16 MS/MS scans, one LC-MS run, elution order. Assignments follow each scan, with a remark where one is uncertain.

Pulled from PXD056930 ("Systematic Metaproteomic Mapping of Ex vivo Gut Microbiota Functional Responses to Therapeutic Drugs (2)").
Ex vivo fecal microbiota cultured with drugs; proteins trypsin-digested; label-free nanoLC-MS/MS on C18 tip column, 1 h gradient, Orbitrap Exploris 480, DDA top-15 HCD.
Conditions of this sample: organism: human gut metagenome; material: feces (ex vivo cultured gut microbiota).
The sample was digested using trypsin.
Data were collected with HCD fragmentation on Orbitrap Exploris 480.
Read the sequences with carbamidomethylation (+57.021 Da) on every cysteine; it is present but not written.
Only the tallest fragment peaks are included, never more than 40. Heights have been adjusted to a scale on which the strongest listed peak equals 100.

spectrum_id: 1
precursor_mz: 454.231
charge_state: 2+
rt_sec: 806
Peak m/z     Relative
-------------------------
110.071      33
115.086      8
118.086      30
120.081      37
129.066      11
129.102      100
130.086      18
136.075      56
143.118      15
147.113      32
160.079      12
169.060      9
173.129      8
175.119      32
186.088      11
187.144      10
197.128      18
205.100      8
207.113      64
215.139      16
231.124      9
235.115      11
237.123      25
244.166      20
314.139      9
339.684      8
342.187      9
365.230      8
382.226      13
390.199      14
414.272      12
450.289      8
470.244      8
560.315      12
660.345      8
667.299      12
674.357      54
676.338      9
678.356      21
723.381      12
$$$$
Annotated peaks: y1 +K at 147.11; y4 +DAG at 390.20; y1-H2O at 129.10; y1-NH3 at 130.09; imm. Y at 136.08
Suggested sequence: KPEYDAGK (fair, 70%)

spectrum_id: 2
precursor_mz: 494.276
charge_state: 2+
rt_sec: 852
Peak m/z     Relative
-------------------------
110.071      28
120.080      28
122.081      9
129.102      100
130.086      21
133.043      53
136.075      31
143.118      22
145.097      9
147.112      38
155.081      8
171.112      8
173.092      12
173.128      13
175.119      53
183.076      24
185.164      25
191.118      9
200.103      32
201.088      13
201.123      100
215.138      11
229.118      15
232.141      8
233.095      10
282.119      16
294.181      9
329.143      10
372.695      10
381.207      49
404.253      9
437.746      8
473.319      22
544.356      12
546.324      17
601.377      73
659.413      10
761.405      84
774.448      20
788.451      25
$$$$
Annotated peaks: y1 +K at 147.11; y4 +SAV at 404.25; y6 +AA at 546.32; y7 +L at 659.41; y8 +E at 788.45; b2 +AQ at 200.10; b3 +E at 329.14; y1-H2O at 129.10; y1-NH3 at 130.09; b2-NH3 at 183.08
Suggested sequence: AQELAASAVK (firm, 99%)
Share of listed intensity explained: 27%

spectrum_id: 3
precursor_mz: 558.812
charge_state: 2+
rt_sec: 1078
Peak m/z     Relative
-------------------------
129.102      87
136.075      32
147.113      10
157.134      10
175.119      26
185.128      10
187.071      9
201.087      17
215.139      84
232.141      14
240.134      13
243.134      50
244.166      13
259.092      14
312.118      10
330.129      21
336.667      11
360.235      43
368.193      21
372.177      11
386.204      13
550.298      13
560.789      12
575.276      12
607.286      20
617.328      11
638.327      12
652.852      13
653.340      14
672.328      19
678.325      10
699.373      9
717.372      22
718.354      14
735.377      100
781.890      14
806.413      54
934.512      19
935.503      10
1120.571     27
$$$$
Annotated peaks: y1 +R at 175.12; prec-NH3^2 at 550.30
Suggested sequence: NRLESLTQR (tentative, 55%) or KELQEATGIK (speculative, 10%)
Different peptides fit this precursor.

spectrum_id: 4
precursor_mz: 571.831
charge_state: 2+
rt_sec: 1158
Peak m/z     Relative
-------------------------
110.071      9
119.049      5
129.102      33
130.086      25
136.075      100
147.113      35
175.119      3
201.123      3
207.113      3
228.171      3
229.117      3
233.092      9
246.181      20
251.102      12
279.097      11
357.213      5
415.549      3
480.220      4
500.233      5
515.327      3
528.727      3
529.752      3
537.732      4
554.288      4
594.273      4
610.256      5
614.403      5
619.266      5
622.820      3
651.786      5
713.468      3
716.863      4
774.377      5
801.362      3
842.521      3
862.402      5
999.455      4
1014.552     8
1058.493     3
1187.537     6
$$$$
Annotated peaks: no assignments
Suggested sequence: not identified

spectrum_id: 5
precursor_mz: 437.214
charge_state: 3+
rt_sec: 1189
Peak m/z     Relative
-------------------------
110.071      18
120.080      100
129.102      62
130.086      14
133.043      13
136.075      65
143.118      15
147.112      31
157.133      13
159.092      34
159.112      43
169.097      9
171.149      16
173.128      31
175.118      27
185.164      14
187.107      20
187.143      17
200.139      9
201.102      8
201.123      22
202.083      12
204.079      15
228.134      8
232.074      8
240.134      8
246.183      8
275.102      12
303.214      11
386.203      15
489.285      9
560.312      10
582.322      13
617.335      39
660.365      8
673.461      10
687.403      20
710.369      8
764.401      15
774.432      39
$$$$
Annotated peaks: y1 +R at 175.12; y2 +K at 303.21; y5 +AGE at 560.31; y6 +G at 617.34; y7 +F at 764.40; b2 +CA at 232.07; a1 at 133.04; a2 at 204.08; ASNL internal at 386.20; imm. F at 120.08
Suggested sequence: CASNLFGAGEKR (firm, 99%)
Share of listed intensity explained: 30%

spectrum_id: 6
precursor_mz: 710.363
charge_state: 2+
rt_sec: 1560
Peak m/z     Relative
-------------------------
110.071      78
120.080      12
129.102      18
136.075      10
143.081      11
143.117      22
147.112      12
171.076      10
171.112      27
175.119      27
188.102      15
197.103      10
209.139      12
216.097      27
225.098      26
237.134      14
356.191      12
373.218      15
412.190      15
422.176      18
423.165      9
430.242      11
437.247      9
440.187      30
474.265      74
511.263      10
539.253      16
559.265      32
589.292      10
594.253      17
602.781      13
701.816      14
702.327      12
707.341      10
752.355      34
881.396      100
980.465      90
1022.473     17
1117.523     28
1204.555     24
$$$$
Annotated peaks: y1 +K at 147.11; y5 at 594.25; y6 +I at 707.34; y9 +DSL at 1022.47; b2 +AV at 171.11; y1-H2O at 129.10; a2 at 143.12
Suggested sequence: AVVQDSLITEGCK (good, 90%)
Share of listed intensity explained: 13%

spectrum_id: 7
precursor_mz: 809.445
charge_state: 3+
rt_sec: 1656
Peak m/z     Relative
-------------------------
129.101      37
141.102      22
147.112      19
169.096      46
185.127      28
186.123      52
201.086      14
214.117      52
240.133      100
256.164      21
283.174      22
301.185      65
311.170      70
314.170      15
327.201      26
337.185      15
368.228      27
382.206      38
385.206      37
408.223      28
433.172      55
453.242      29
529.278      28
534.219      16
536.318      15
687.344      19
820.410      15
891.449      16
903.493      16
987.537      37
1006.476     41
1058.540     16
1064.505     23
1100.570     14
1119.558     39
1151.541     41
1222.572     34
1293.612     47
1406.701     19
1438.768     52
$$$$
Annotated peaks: y1 +K at 147.11; y3 +PG at 301.19; y5 +PM at 529.28; y7 +SA at 687.34; y12 at 1100.57; y16 at 1438.77; y20^2 at 903.49; y22^2 +PA at 987.54; b3 +AAP at 240.13; b4 +A at 311.17; b5 +A at 382.21; b6 +A at 453.24; y1-H2O at 129.10; y2-H2O at 186.12; y3-H2O at 283.17; APAP internal at 337.19; PAAK internal at 368.23; PAAAP internal at 408.22; PAPAAK internal at 536.32
Suggested sequence: AAPAAAPAPAAKPVAAGAATISAPMPGK (good, 90%)
Share of listed intensity explained: 52%
Probable co-eluting peptide: NVIAASGNQLADQYR (2+), giving b2 at 214.12; b3 at 327.20; y9 at 1064.51; y10 at 1151.54; y11 at 1222.57; y12 at 1293.61; y13 at 1406.70

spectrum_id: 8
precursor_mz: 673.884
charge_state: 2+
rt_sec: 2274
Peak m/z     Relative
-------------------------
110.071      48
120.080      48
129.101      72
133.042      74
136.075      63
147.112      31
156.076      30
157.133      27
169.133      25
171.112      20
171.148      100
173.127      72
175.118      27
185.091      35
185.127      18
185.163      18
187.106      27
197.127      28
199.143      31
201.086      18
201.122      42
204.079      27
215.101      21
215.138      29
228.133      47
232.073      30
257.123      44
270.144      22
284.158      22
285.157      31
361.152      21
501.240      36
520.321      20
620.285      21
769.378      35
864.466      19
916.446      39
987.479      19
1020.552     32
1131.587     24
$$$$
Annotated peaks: y4 at 501.24; y7 +IIH at 864.47; y9 +GV at 1020.55; b2 +VV at 199.14; y2-NH3 at 201.09; y10-NH3 at 1131.59; a2 at 171.15; VQG internal at 285.16; imm. H at 110.07
Suggested sequence: VVQGVIIHPWQA (good, 90%)
Share of listed intensity explained: 24%

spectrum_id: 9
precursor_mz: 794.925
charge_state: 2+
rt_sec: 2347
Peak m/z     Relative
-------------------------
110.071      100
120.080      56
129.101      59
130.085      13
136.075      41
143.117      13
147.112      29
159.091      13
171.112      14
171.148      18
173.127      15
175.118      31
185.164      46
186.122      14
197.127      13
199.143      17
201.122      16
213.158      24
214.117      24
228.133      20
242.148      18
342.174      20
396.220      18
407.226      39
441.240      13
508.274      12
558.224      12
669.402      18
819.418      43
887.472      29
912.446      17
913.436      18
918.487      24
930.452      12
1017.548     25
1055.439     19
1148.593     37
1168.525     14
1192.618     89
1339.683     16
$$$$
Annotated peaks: y1 +K at 147.11; y3 +PY at 407.23; y4 +T at 508.27; y7 +PDV at 819.42; y8 +V at 918.49; y9 +V at 1017.55; y10 +M at 1148.59; b3 +AGV at 228.13; b4 +N at 342.17; b5 +V at 441.24; y1-H2O at 129.10; y1-NH3 at 130.09; imm. Y at 136.08
Suggested sequence: AGVNVMVVPDVTPYK (firm, 99%)
Share of listed intensity explained: 35%
Probable co-eluting peptide: VLAEM[+15.9949]GHGDEIIFSDAHFPAHSMGPQVIR (4+), giving y1 at 175.12; b2 at 213.16; y6 at 669.40; y8 at 887.47; b10 at 1055.44; b11 at 1168.53; y11 at 1192.62; y12 at 1339.68

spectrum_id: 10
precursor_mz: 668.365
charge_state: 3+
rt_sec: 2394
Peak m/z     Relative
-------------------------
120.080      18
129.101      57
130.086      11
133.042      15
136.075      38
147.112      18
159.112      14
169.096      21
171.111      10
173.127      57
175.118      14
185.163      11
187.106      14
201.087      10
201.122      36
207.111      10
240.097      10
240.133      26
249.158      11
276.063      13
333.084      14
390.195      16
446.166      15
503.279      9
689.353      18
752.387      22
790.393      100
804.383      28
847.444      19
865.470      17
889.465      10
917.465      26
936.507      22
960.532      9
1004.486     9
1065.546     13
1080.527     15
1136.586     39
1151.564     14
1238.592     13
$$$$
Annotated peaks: y1 +K at 147.11; y8 at 847.44; y9 +I at 960.53; y17^2 at 936.51; y1-H2O at 129.10; y1-NH3 at 130.09
Suggested sequence: MNKTQLIDVIADKADLSK (tentative, 60%)

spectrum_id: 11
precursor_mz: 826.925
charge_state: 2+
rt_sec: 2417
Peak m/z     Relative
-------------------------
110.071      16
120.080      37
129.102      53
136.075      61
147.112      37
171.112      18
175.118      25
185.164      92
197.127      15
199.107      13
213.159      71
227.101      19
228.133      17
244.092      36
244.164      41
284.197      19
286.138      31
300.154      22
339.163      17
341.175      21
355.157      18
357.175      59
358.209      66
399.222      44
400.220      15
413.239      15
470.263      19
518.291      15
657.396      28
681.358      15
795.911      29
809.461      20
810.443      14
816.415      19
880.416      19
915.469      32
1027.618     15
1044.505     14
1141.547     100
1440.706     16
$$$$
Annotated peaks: y1 +K at 147.11; y5 at 518.29; y6 +Y at 681.36; y8 +SF at 915.47; y9 +E at 1044.51; y10 +P at 1141.55; y13 +ADL at 1440.71; b2 +LV at 213.16; b3 +A at 284.20; b4 +D at 399.22; y1-H2O at 129.10; y4-NH3 at 400.22; a2 at 185.16; VA internal at 171.11; PE-CO internal at 199.11; PE internal at 227.10; VAD internal at 286.14; ADL internal at 300.15; imm. F at 120.08; imm. Y at 136.08
Suggested sequence: LVADLPESFYTQAAK (firm, 99%)
Share of listed intensity explained: 59%

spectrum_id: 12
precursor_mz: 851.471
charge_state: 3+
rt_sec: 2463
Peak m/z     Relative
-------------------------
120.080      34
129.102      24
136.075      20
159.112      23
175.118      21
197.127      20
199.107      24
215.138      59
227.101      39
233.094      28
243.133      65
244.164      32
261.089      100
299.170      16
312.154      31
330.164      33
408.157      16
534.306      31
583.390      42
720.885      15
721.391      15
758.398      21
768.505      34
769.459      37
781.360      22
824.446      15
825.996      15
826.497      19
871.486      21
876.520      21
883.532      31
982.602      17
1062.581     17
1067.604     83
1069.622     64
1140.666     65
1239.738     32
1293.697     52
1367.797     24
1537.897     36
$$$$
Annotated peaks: y1 +R at 175.12; y5 at 583.39; y7 +GK at 768.51; y8 +D at 883.53; y9 +V at 982.60; y10 +S at 1069.62; y11 +A at 1140.67; y12 +V at 1239.74; y13 +Q at 1367.80; y15 +GL at 1537.90; y15^2 at 769.46; y16^2 +I at 826.00; y17^2 +T at 876.52; y20^2 +DEQ at 1062.58; b2 +IE at 243.13; b3 +S at 330.16; b3-H2O at 312.15; a2 at 215.14; PV internal at 197.13; GLQ internal at 299.17; y16^2 M+1 at 826.50
Suggested sequence: IESVDEQTIGLQVASVDGKPVVIR (firm, 99%)
Share of listed intensity explained: 53%
Probable co-eluting peptide: MEFPEPVISQAVEPK (2+), giving y2 at 244.16; b2 at 261.09; b3 at 408.16; y7 at 758.40; y8 at 871.49; y10 at 1067.60; y12 at 1293.70

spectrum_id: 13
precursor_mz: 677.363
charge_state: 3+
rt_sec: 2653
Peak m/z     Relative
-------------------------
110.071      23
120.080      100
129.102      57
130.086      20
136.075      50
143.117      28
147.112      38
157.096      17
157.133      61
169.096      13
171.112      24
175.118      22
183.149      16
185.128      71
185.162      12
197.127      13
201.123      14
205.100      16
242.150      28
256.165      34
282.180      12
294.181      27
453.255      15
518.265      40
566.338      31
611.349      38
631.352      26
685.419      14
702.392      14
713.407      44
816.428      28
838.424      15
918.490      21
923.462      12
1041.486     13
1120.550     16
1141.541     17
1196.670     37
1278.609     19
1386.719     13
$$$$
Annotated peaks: y1 +K at 147.11; y2 +F at 294.18; y9 at 1141.54; y10 +H at 1278.61; y14^2 at 838.42; b2 +IA at 185.13; b3 +A at 256.17; y1-H2O at 129.10; y1-NH3 at 130.09; a2 at 157.13; AV-CO internal at 143.12; GV internal at 157.10; AV internal at 171.11; LQ internal at 242.15; imm. H at 110.07; imm. F at 120.08; imm. Y at 136.08
Suggested sequence: IAAVLQGVHNNYDIDLFK (good, 90%)
Share of listed intensity explained: 56%

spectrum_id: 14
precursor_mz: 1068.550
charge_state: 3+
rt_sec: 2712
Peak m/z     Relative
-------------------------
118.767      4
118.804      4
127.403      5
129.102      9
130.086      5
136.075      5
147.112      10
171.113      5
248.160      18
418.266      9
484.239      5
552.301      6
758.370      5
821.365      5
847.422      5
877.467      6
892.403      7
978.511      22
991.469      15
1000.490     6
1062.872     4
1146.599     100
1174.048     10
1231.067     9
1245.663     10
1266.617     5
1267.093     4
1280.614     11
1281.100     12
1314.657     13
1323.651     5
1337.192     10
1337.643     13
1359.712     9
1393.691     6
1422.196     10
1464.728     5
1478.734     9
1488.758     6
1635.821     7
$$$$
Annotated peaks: y1 +K at 147.11; y2 +T at 248.16; y4 +GI at 418.27; b21^2 at 1174.05; b22^2 +N at 1231.07; b23^2 +V at 1280.61; b25^2 +LL at 1393.69; b26^2 +G at 1422.20; b27^2 +I at 1478.73; y1-H2O at 129.10; y1-NH3 at 130.09; prec-NH3^3 at 1062.87; imm. Y at 136.08
Suggested sequence: SEMLDENDRVVAQGLRPASYDNVLLGITK (good, 90%)
Share of listed intensity explained: 28%
Probable co-eluting peptide: AVTTEFENVPAPSLEYLEK (2+), giving b2 at 171.11; y4 at 552.30; b8 at 892.40; y8 at 978.51; b9 at 991.47; y10 at 1146.60; y11 at 1245.66; y12 at 1359.71; y13 at 1488.76; y14 at 1635.82

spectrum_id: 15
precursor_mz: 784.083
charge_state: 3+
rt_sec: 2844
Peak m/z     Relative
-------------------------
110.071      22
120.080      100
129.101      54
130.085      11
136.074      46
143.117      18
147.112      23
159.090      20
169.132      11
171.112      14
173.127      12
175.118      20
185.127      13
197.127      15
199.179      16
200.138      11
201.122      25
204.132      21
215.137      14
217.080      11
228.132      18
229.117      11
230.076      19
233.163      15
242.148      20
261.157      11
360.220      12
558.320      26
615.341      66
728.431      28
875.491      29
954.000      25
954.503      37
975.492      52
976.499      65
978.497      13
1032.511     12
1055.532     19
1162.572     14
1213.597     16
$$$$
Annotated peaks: y1 +K at 147.11; y2 +G at 204.13; y4 +GV at 360.22; y6 +PT at 558.32; y7 +G at 615.34; y8 +L at 728.43; y9 +F at 875.49; y18^2 at 954.00; b3 +AGL at 242.15; y1-H2O at 129.10; y1-NH3 at 130.09; GL-CO internal at 143.12; GL internal at 171.11; LS-CO internal at 173.13; LS internal at 201.12; FL-CO internal at 233.16; FL internal at 261.16; imm. F at 120.08; imm. Y at 136.07; y18^2 M+1 at 954.50
Suggested sequence: AGLSDPNRPYGSFLFLGPTGVGK (good, 90%)
Share of listed intensity explained: 60%

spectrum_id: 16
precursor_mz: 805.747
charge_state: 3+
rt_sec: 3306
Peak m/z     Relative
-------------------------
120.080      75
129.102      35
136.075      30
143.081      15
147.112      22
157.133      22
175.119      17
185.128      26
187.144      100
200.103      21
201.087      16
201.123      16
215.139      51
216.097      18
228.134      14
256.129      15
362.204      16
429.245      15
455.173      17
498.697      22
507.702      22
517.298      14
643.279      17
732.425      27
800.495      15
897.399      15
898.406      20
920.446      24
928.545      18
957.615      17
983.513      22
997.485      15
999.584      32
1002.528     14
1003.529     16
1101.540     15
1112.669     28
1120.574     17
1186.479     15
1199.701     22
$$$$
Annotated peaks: y1 +R at 175.12; y9 at 983.51; y10 +H at 1120.57; y16^2 at 920.45; b2 +TI at 215.14; b3 +F at 362.20; a2 at 187.14; imm. F at 120.08; imm. Y at 136.08
Suggested sequence: TIFTIFTNELDHGSYISSTLR (good, 90%)
Share of listed intensity explained: 37%